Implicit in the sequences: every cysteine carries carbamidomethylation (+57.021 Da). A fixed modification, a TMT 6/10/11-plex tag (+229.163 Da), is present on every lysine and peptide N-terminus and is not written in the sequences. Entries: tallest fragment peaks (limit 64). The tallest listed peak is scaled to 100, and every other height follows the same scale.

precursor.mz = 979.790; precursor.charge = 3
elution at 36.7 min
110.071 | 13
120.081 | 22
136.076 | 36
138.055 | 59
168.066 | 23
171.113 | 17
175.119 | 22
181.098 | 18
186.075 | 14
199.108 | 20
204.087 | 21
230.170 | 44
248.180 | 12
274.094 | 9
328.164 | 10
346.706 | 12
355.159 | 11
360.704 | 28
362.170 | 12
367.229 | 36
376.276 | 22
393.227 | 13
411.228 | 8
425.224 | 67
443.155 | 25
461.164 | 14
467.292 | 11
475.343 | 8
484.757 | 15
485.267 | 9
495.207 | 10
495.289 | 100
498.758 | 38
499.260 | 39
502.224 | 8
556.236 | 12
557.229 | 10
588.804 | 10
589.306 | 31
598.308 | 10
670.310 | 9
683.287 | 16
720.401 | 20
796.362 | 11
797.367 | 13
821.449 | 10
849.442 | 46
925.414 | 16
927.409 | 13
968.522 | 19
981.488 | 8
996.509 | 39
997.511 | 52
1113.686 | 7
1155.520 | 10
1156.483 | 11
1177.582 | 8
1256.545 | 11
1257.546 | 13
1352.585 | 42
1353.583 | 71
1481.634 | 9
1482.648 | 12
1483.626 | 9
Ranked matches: no peptide assigned
Measured neutral mass: 2936.348 Da

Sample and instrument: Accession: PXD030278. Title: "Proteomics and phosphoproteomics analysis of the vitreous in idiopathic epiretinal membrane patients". Origin (species): Homo sapiens. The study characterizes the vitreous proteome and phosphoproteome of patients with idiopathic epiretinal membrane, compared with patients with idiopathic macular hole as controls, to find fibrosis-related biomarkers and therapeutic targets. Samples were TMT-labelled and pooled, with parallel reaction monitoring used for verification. Protease for the digest: trypsin. How were the spectra acquired? On Orbitrap Exploris 480, using HCD.